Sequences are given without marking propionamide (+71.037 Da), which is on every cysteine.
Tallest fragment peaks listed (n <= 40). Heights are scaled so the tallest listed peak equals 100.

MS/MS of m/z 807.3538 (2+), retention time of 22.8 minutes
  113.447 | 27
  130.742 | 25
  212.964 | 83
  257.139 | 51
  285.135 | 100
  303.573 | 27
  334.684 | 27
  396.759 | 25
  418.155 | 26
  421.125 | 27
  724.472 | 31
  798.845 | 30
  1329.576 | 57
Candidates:
* HFGCSSYSVANNEK, 60%
Precursor neutral mass: 1612.693 Da
Assigned peaks: 257.139 a2 | 285.135 b2 | 418.155 b7-H2O++ | 798.845 prec-NH3++ | 1329.576 y12

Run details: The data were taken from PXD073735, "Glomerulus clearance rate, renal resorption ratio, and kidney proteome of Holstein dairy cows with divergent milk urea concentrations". Taxonomy: Bos taurus. Experimental condition: strain: German Holstein; material: kidney cortex and medulla; medium: total mixed ration, 15% crude protein. Peptides were generated by digestion with trypsin. Acquisition was done on Q Exactive HF.